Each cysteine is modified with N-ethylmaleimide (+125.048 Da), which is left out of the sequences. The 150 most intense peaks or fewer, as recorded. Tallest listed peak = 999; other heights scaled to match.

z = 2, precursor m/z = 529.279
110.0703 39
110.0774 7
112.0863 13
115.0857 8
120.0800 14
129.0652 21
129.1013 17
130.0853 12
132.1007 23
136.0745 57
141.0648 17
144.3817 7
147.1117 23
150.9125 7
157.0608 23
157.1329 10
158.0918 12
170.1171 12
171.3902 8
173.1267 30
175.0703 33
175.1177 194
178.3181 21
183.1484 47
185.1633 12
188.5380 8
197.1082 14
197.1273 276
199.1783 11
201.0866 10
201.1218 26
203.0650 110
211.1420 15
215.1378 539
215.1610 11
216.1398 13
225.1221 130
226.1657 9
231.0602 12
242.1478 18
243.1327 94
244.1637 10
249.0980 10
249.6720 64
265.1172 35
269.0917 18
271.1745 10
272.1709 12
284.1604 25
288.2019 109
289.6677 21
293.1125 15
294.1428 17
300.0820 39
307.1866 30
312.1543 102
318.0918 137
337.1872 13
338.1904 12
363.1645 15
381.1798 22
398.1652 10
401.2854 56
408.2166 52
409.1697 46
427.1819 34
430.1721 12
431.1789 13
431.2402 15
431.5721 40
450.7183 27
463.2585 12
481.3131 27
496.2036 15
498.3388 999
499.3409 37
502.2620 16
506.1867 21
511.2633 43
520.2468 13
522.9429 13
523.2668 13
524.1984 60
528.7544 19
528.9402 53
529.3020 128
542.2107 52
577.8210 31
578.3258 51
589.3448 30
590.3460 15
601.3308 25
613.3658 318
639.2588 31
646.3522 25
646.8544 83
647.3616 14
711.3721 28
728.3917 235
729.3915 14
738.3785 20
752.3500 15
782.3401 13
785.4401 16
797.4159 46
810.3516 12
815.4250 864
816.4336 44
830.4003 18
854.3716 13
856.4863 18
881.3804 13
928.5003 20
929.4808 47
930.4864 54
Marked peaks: 112.09: R-NH3 immonium; 158.09: y1-NH3; 173.13: int. LS-CO; 175.07: int. SD-CO; 175.12: y1; 183.15: int. PI-CO; 201.12: int. LS; 203.07: int. SD; 211.14: int. PI; 215.14: a2; 216.14: a2 13C; 225.12: b2-H2O; 231.06: int. DD; 243.13: b2; 249.67: y4++; 271.17: y2-NH3; 288.20: y2; 300.08: int. SDD-H2O; 307.19: y5++; 312.15: b3-H2O; 318.09: int. SDD; 401.29: y3; 408.22: y7++; 427.18: b4-H2O; 431.18: int. LSDD; 481.31: y4-NH3; 498.34: y4; 499.34: y4 13C; 542.21: b5-H2O; 613.37: y5; 639.26: b6-H2O; 711.37: y6-NH3; 728.39: y6; 729.39: y6 13C; 752.35: b7-H2O; 797.42: y7-H2O; 815.43: y7; 816.43: y7 13C; 928.50: y8
Shortlist:
  ELSDDPIIR - 0.99
Modified residues: none; Molecular formula: C45H76N12O17; Monoisotopic mass: 1056.5451 Da; Share of listed intensity explained: 70%; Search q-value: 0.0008

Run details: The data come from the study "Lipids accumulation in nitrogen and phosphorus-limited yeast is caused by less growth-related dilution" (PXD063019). Species listed for the study: Yarrowia lipolytica and Rhodotorula toruloides. Conditions of this sample: strain: IFO0880; material: cells; method: label-free data-dependent acquisition, Orbitrap Fusion Lumos. Enzyme used for proteolysis: trypsin. Fragmentation by HCD.